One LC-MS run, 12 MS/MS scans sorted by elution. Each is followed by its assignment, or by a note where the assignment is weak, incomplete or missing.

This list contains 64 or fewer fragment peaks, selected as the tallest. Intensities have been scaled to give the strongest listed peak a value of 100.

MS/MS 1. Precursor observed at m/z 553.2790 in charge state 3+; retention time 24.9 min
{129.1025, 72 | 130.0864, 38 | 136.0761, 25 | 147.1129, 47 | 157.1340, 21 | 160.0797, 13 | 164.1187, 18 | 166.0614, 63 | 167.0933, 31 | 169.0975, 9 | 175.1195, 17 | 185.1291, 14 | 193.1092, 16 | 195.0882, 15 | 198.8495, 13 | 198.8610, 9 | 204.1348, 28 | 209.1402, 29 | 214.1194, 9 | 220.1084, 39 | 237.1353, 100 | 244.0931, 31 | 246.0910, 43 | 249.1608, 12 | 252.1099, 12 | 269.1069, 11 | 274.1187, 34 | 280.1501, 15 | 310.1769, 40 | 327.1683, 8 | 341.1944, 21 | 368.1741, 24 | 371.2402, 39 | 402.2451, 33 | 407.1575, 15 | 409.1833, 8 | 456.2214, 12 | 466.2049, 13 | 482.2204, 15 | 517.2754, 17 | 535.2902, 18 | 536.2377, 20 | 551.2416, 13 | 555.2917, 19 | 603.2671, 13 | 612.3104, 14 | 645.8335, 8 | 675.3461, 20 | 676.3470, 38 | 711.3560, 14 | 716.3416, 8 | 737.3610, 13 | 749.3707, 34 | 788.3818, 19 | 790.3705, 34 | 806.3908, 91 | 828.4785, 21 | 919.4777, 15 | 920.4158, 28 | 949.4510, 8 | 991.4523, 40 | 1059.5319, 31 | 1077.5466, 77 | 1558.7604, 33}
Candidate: VHMNVGTIGH[Carbamidomethyl]VDHGK [favoured]
Ions assigned:
m/z 129.10: y1-H2O
m/z 130.09: y1-NH3
m/z 147.11: y1
m/z 204.13: y2
m/z 209.14: a2
m/z 237.14: b2
m/z 341.19: y3
m/z 368.17: b3
m/z 409.18: H[Carbamidomethyl]VD internal
m/z 456.22: y4
m/z 466.20: GH[Carbamidomethyl]VD internal
m/z 482.22: b4
m/z 555.29: y5
m/z 645.83: y12 2+
m/z 711.36: y13 2+
m/z 749.37: y6
m/z 788.38: y7-H2O
m/z 806.39: y7
m/z 919.48: y8
m/z 1059.53: y10-H2O
m/z 1077.55: y10
m/z 1558.76: y14

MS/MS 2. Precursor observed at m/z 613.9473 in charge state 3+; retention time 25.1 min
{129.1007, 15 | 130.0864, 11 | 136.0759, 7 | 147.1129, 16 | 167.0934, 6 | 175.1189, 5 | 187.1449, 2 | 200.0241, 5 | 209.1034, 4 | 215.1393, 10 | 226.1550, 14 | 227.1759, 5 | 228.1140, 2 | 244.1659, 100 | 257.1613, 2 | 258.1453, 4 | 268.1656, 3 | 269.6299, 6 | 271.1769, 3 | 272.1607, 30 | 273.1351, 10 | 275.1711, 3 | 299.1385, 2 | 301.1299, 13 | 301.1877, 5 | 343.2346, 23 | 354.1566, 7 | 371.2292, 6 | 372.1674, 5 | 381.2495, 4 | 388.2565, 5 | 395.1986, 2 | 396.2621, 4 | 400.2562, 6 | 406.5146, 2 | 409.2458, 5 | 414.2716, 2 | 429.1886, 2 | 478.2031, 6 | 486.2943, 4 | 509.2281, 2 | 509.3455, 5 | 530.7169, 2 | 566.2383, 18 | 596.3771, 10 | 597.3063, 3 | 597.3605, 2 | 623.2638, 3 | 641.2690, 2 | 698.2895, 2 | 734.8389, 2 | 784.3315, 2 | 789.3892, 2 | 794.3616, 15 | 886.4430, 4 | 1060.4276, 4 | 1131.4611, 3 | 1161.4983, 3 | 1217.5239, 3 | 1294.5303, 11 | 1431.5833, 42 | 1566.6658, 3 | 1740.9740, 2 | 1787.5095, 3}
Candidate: HYAH[Carbamidomethyl]IDC[Carbamidomethyl]PGHADYVK [favoured]
Ions assigned:
m/z 129.10: y1-H2O
m/z 130.09: y1-NH3
m/z 136.08: immonium Y
m/z 147.11: y1
m/z 273.14: a2
m/z 301.13: b2
m/z 354.16: b3-H2O
m/z 372.17: b3
m/z 395.20: y7 2+
m/z 409.25: y3
m/z 429.19: YAH[Carbamidomethyl] internal
m/z 478.20: PGHAD internal
m/z 623.26: b10 2+
m/z 641.27: PGHADY internal
m/z 734.84: y12 2+
m/z 789.39: y7
m/z 794.36: b6
m/z 886.44: y8
m/z 1161.50: y10
m/z 1431.58: b12

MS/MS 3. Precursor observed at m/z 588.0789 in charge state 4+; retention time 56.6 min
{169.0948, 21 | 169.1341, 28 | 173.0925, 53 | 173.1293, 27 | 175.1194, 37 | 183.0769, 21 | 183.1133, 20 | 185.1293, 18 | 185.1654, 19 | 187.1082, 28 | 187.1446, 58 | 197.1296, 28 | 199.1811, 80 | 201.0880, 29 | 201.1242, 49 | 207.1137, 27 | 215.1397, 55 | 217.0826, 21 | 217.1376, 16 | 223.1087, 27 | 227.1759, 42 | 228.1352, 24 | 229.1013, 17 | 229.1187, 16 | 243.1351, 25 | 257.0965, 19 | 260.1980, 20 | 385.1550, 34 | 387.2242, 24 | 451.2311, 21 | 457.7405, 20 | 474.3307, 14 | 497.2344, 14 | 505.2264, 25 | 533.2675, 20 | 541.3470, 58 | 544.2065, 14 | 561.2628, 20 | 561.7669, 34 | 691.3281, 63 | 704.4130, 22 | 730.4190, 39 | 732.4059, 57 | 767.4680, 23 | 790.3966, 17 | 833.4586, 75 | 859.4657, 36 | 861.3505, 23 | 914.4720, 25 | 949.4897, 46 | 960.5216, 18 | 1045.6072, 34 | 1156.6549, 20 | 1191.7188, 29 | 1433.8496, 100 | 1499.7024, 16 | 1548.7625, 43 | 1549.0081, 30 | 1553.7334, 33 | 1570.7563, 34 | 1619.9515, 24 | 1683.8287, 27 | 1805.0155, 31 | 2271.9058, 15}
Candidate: TAEEINASVELVDRPIHLTLK isolated at M+1 [favoured]
Ions assigned:
m/z 173.09: b2
m/z 260.20: y2
m/z 474.33: y4
m/z 1191.72: y10
m/z 1433.85: y12
m/z 1619.95: y14
m/z 1805.02: y16

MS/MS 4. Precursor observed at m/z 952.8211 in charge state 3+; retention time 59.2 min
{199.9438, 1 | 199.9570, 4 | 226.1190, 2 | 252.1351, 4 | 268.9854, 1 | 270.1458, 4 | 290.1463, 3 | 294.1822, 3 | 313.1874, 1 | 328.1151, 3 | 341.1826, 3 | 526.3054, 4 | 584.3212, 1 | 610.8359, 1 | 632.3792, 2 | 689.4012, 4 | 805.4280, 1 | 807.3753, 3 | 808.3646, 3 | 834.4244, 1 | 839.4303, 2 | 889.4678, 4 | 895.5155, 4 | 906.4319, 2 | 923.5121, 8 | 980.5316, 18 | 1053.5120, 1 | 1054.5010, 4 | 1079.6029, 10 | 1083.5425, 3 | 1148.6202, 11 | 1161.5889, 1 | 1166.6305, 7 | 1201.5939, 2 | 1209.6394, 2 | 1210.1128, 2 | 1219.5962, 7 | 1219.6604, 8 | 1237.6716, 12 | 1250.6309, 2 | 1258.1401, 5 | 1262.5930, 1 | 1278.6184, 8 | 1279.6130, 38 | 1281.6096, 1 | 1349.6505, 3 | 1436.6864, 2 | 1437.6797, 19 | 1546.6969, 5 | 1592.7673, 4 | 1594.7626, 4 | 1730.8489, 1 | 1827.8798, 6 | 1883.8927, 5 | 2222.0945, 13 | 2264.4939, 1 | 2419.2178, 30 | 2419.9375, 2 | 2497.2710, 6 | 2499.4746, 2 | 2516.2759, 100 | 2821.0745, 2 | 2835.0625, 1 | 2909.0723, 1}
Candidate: ATPAPPVGPALGPHGVSAPQ[Deamidated]FVQQFNDR [favoured]; ATPAPPVGPALGPHGVSAPQFVQQFN[Deamidated]DR [outside chance]
Too few site-determining ions to place the modification firmly.
Ions assigned (top candidate):
m/z 226.12: GPA internal
m/z 252.14: b3-H2O
m/z 270.15: b3
m/z 290.15: y2
m/z 294.18: PPV internal
m/z 313.19: a4
m/z 341.18: b4
m/z 807.38: y6
m/z 1053.51: y8
m/z 1083.54: y20 2+
m/z 1161.59: y22 2+
m/z 1201.59: y23-NH3 2+
m/z 1210.11: y23 2+
m/z 1262.59: y10-NH3
m/z 1279.61: y10
m/z 1437.68: y12
m/z 1827.88: y16
m/z 2419.22: y23
m/z 2516.28: y24

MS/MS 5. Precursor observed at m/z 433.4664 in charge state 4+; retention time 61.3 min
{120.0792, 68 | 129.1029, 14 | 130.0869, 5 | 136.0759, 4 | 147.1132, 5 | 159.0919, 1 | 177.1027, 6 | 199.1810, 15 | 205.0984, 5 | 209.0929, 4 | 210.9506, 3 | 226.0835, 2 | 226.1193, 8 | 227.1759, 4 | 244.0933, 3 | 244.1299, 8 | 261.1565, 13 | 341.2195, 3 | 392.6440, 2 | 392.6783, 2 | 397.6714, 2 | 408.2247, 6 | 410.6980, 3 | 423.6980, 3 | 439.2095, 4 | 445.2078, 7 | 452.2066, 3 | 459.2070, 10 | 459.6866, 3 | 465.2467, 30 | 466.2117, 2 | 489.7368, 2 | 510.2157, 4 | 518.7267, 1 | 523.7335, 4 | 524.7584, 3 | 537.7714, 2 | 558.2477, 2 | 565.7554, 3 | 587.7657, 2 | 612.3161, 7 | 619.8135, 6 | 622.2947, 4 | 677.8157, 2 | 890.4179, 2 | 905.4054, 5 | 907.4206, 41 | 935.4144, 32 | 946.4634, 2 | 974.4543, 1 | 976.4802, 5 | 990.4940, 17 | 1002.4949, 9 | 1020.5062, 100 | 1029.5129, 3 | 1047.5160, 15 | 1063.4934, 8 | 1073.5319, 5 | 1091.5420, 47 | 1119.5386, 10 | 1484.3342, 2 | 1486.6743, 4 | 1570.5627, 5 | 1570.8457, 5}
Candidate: IINEPTAASLAFGFNK + a calcium ion in place of two protons (+37.947 Da) (site open) [probable]
Ions assigned:
m/z 120.08: immonium F
m/z 129.10: y1-H2O
m/z 130.09: y1-NH3
m/z 147.11: y1
m/z 199.18: a2
m/z 227.18: b2
m/z 244.13: y2-NH3
m/z 261.16: y2
m/z 341.22: b3
m/z 408.22: y3
m/z 465.25: y4
m/z 466.21: FGFN internal
m/z 612.32: y5
m/z 907.42: a9
m/z 935.41: b9
m/z 1091.54: a11
m/z 1119.54: b11
m/z 1486.67: y14-H2O

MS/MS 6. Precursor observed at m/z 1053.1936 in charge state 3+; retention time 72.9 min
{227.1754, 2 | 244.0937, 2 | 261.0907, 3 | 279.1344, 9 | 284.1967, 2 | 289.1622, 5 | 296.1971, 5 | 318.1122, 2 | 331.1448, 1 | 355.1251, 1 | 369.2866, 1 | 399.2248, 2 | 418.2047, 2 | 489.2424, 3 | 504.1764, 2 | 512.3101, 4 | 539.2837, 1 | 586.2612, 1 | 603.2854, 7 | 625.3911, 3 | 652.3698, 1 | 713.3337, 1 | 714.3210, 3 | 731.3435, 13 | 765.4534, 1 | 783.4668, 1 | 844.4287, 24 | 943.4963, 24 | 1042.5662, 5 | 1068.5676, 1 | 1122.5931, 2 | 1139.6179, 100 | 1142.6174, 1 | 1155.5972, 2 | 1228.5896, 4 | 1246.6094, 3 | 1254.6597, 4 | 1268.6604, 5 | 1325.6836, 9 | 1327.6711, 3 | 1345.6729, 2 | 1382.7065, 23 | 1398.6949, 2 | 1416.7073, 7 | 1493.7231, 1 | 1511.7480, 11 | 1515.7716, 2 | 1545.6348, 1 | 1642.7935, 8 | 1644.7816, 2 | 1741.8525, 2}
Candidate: IIGIDLGTTN[Deamidated]SC[Carbamidomethyl]VAVMEGGEPVVIQNAEGGR [probable]
Modifications: deamidation on N10 and carbamidomethylation on C12; Bond coverage: 22 of 30
Ions assigned:
m/z 227.18: b2
m/z 244.09: EGG internal
m/z 261.09: ME internal
m/z 284.20: b3
m/z 289.16: y3
m/z 296.20: PVV internal
m/z 318.11: MEG internal
m/z 331.14: C[Carbamidomethyl]VA internal
m/z 399.22: IGID internal
m/z 418.20: y4
m/z 489.24: y5
m/z 512.31: b5
m/z 586.26: y6-NH3
m/z 603.29: y6
m/z 625.39: b6
m/z 713.33: y7-H2O
m/z 714.32: y7-NH3
m/z 731.34: y7
m/z 765.45: b8-H2O
m/z 783.47: b8
m/z 844.43: y8
m/z 943.50: y9
m/z 1042.57: y10
m/z 1068.57: b11-H2O
m/z 1122.59: y11-NH3
m/z 1139.62: y11
m/z 1228.59: b12-H2O
m/z 1246.61: b12
m/z 1268.66: y12
m/z 1325.68: y13
m/z 1345.67: b13
m/z 1382.71: y14
m/z 1398.69: b14-H2O
m/z 1416.71: b14
m/z 1493.72: y15-H2O
m/z 1511.75: y15
m/z 1515.77: b15
m/z 1642.79: y16
m/z 1741.85: y17

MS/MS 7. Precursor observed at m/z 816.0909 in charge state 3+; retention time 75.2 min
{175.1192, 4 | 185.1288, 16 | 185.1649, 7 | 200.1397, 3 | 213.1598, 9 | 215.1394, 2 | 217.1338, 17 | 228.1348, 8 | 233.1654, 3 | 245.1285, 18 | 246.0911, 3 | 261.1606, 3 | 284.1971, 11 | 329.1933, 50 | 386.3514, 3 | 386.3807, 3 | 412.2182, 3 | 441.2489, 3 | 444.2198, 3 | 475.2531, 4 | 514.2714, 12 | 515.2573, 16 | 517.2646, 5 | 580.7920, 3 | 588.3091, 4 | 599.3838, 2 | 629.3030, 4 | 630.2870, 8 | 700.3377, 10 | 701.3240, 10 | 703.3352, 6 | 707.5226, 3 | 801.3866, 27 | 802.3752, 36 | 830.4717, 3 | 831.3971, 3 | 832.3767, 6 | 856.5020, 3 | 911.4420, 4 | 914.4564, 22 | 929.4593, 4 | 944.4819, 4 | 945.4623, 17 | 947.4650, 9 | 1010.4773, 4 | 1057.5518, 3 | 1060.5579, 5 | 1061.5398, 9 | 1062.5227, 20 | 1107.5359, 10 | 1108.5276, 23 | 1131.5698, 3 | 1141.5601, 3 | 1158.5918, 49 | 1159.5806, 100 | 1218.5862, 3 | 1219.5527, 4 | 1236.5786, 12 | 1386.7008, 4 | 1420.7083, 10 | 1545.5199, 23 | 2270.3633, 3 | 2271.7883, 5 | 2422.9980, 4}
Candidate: IALSSSASTEINLPFITADAN[Deamidated]GPR [probable]; IALSSSASTEIN[Deamidated]LPFITADANGPR [outside chance]
Too few site-determining ions to place the modification firmly.
Modifications: deamidation on N21; Bond coverage: 13 of 23
Ions assigned (top candidate):
m/z 175.12: y1
m/z 185.13: b2
m/z 200.14: IN-CO internal
m/z 215.14: IT internal
m/z 217.13: PF-CO internal
m/z 228.13: IN internal
m/z 233.17: FI-CO internal
m/z 245.13: PF internal
m/z 261.16: FI internal
m/z 329.19: y3
m/z 444.22: y4
m/z 515.26: y5
m/z 630.29: y6
m/z 701.32: y7
m/z 802.38: y8
m/z 929.46: b10-H2O
m/z 944.48: y18 2+
m/z 947.47: b10
m/z 1060.56: b11
m/z 1062.52: y10
m/z 1131.57: y22 2+
m/z 1141.56: y11-H2O
m/z 1159.58: y11
m/z 1386.70: y13

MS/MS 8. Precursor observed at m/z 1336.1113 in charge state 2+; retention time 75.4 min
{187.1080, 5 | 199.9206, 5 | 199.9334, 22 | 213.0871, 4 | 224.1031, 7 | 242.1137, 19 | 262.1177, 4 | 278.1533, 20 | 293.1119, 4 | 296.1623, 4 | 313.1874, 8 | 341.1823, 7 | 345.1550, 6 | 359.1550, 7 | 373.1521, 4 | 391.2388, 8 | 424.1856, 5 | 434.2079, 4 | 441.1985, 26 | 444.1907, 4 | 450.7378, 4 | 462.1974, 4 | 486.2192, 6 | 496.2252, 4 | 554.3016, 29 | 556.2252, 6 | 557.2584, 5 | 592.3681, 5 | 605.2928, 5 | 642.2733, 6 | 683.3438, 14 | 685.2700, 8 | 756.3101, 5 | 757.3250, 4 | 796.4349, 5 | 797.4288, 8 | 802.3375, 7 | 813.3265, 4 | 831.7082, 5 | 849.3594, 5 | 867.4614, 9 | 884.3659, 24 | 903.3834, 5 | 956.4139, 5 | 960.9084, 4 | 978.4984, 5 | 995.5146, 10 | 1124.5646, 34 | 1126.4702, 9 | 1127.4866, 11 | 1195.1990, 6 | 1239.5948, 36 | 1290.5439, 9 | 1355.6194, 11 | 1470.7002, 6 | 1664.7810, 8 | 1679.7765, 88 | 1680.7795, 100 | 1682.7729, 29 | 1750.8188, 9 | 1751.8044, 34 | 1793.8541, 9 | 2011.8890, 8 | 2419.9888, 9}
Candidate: ATSVGDEGGFAPDLDN[Deamidated]EQALEYIMK [probable]
Modifications: deamidation on N16; Bond coverage: 11 of 24
Ions assigned:
m/z 242.11: b3-H2O
m/z 262.12: GGF internal
m/z 278.15: y2
m/z 313.19: QAL internal
m/z 341.18: b4-H2O
m/z 359.16: SVGD internal
m/z 391.24: y3
m/z 441.20: PDLD internal
m/z 554.30: y4
m/z 556.23: PDLDN[Deamidated] internal
m/z 642.27: b7-H2O
m/z 683.34: y5
m/z 685.27: PDLDN[Deamidated]E internal
m/z 756.31: b9-H2O
m/z 796.43: y6
m/z 867.46: y7
m/z 903.38: b10-H2O
m/z 978.50: y8-NH3
m/z 995.51: y8
m/z 1124.56: y9
m/z 1239.59: y10
m/z 1679.78: y14
m/z 1680.78: y14 iso1
m/z 1750.82: y15

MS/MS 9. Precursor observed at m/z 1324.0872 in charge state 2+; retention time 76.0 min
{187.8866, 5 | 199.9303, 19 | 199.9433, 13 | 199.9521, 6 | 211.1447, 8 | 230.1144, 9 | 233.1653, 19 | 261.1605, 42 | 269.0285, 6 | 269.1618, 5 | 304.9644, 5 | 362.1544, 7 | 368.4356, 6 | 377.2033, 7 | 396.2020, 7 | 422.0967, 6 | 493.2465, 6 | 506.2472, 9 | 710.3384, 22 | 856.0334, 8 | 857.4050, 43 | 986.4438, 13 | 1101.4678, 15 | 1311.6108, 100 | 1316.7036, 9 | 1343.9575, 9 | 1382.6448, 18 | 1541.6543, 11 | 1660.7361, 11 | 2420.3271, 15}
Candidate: IFMTQSYDYDAPLDEFGFETEK isolated at M+1 [secure]
Modifications: none; Bond coverage: 11 of 21
Ions assigned:
m/z 211.14: PL internal
m/z 230.11: TQ internal
m/z 233.17: a2
m/z 261.16: b2
m/z 377.20: y3
m/z 493.25: b4
m/z 506.25: y4
m/z 710.34: y6
m/z 857.41: y7
m/z 986.44: b8
m/z 1101.47: y9
m/z 1311.61: y11
m/z 1382.64: y12
m/z 1660.74: b14

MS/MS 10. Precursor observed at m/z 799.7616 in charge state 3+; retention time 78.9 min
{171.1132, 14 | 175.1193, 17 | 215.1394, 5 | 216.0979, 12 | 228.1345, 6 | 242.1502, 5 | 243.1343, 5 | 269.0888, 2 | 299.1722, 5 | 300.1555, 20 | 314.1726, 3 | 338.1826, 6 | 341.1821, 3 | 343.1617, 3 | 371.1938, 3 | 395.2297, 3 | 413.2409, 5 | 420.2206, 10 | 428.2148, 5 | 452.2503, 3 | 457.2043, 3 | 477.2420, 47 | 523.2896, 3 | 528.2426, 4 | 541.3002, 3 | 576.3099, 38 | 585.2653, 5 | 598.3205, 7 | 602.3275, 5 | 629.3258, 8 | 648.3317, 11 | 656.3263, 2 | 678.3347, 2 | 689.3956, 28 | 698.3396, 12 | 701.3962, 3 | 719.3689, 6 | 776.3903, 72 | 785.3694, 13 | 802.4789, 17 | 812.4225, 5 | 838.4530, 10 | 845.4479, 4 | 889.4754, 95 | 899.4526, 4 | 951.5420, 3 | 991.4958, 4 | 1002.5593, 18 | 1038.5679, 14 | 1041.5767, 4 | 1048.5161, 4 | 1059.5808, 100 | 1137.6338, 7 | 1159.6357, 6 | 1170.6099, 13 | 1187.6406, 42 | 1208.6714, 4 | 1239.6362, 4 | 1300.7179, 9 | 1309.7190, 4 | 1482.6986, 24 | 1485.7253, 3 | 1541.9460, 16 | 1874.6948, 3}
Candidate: [Carbamyl]-ALNDAGISPDKIDEILLVGGSTR [probable]
Modifications: carbamylation on the N-terminus; Bond coverage: 12 of 22
Ions assigned:
m/z 175.12: y1
m/z 228.13: b2
m/z 242.15: AGI internal
m/z 341.18: PDK internal
m/z 343.16: LND internal
m/z 420.22: y4
m/z 428.21: SPDK internal
m/z 457.20: b4
m/z 477.24: y5
m/z 528.24: b5
m/z 576.31: y6
m/z 585.27: b6
m/z 689.40: y7
m/z 698.34: PDKIDE internal
m/z 802.48: y8
m/z 1159.64: y11
m/z 1482.70: b14

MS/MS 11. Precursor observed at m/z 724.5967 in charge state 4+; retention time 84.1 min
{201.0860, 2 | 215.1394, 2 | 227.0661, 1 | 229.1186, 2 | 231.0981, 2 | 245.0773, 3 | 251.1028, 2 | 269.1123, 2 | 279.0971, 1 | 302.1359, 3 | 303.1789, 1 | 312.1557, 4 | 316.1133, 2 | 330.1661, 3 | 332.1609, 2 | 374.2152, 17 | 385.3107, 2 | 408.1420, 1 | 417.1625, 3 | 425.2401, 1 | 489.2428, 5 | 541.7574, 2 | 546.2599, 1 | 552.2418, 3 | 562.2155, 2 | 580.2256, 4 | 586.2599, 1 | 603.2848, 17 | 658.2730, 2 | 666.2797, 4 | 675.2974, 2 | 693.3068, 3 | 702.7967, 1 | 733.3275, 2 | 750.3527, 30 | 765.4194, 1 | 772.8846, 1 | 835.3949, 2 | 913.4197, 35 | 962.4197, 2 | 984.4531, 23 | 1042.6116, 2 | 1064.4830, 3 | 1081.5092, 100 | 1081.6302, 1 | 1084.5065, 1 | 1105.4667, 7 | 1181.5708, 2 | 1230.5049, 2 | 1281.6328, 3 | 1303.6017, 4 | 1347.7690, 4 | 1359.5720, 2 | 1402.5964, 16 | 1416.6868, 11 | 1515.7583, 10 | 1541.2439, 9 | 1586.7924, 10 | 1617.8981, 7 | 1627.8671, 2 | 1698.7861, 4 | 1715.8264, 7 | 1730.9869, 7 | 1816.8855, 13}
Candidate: no peptide assigned

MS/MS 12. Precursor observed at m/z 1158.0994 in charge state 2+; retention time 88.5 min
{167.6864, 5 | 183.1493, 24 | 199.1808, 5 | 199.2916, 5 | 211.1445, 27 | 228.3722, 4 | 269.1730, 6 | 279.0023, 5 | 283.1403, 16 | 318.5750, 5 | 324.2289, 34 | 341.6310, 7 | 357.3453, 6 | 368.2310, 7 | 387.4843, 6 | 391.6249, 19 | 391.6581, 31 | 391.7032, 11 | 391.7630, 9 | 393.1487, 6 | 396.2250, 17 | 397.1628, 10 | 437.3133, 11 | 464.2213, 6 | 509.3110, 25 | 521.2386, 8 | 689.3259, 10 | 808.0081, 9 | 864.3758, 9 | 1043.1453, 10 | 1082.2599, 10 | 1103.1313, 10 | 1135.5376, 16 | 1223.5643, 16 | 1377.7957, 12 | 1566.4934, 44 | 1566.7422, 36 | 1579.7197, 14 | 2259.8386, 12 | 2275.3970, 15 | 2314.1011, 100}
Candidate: NAPIIILDEISASLDVENEMK isolated at M+1 [probable]
Modifications: none; Bond coverage: 7 of 20
Ions assigned:
m/z 283.14: b3
m/z 368.23: a4
m/z 396.23: b4
m/z 509.31: b5
m/z 521.24: y4
m/z 864.38: y7
m/z 1135.54: y10
m/z 1579.72: y14

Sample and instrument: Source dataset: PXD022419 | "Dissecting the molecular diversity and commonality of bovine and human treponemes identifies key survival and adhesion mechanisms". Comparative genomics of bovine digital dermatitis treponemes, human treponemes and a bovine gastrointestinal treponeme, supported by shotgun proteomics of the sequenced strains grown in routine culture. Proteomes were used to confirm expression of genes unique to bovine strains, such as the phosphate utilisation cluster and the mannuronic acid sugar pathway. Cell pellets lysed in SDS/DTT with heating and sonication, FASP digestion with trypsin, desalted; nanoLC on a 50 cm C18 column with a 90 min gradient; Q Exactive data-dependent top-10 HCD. Experimental condition: organism: Treponema phagedenis; material: cell pellet. The sample was digested using trypsin. Acquisition instrument: Q Exactive.